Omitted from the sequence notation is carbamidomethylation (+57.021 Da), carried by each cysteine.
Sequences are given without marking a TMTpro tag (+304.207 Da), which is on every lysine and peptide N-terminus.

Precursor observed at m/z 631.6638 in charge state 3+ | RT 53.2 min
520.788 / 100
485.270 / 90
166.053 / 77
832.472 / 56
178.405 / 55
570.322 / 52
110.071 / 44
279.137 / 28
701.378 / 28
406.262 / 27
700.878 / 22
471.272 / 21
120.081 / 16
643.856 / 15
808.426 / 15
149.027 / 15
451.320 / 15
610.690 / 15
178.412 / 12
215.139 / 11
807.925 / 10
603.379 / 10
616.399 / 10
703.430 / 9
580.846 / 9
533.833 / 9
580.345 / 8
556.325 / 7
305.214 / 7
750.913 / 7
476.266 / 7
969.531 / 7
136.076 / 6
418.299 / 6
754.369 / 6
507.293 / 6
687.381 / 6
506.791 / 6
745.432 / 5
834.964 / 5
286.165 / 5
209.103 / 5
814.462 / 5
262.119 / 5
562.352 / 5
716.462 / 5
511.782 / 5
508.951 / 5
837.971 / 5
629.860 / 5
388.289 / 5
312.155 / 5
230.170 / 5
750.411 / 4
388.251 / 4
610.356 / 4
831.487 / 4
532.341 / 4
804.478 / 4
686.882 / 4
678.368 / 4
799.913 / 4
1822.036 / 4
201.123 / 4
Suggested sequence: TPISEHAVFNVDLM(+15.99) (0.99)
Molecular formula: C78[13C]7H134N18[15N]2O26S
Calculated monoisotopic mass: 1891.9674 Da
Share of listed intensity explained: 70%
Organism: Homo sapiens
Neutral mass: 1891.970 Da
Peptide ends: one end was not made by the enzyme
Residues whose order the peaks leave open: P2-I3
Annotation:
- b7++, 520.788
- b6++, 485.270
- y1, 166.053
- b5, 832.472
- b8++, 570.322
- immonium H, 110.071
- y2, 279.137
- b10++ M+1, 701.378
- b1, 406.262
- b10++, 700.878
- immonium F, 120.081
- b9++, 643.856
- b12++ M+1, 808.426
- y2-CH4SO, 215.139
- b12++, 807.925
- b3, 616.399
- b4, 703.430
- intact tag, 305.214
- b11++ M+1, 750.913
- b6-H2O++, 476.266
- b6, 969.531
- int HA, 209.103
- b5-H2O, 814.462
- int FN, 262.119
- b7-H2O++, 511.782
- b11++, 750.411
- a5, 804.478
- int IS, 201.123

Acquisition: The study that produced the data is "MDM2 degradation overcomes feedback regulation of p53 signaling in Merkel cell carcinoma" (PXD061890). Organism: Homo sapiens. The digestion used trypsin. Note that the data were acquired on Orbitrap Fusion Lumos with HCD fragmentation.